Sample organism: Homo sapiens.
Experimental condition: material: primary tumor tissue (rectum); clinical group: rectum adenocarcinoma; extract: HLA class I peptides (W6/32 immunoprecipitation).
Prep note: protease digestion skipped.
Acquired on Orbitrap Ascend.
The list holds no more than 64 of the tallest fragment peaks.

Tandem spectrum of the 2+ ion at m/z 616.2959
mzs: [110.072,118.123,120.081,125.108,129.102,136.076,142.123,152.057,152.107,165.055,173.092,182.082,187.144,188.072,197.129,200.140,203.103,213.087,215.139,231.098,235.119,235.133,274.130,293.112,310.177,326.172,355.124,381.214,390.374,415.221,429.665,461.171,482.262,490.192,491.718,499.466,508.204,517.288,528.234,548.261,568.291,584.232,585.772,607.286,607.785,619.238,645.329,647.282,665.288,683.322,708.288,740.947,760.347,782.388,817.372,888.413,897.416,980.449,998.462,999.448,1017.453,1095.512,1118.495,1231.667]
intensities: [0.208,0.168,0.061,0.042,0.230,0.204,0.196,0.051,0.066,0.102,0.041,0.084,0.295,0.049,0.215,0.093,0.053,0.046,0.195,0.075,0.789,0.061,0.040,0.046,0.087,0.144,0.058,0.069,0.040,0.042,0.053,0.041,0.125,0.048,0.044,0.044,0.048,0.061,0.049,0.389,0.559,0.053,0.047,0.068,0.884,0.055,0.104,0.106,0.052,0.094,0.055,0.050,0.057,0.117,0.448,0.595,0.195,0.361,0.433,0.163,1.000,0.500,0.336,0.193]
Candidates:
  LTEAGDYTAKY, probability 0.99
Mods: none | Molecular formula: C55H82N12O20 | Monoisotopic mass: 1230.5768 Da | Precursor mass error: +0.3 ppm | Intensity explained: 48% | Bonds covered: 10 of 10 | Protein match: Beta-galactosidase-1-like protein 2 (GLB1L2, Q8IW92) | Location: 348-358 | Protein's organism: Homo sapiens
Marked peaks: 136.076 is Imm-Y | 173.092 is internal TA | 182.082 is y1 | 187.144 is a2 | 197.129 is b2-H2O | 200.140 is internal AK | 203.103 is internal TE-CO | 213.087 is internal TE-H2O | 215.139 is b2 | 231.098 is internal TE | 310.177 is y2 | 326.172 is b3-H2O | 381.214 is y3 | 415.221 is b4 | 482.262 is y4 | 607.286 is parent-H2O^2 | 607.785 is parent-NH3^2 | 645.329 is y5 | 760.347 is y6 | 817.372 is y7 | 888.413 is y8 | 999.448 is y9-H2O | 1017.453 is y9 | 1118.495 is y10
Likely also present: HPTDVDYRVM [z=2] - 235.119 is b2 | 568.291 is y4 | 665.288 is b6 | 683.322 is y5 | 782.388 is y6 | 897.416 is y7 | 998.462 is y8 | 1095.512 is y9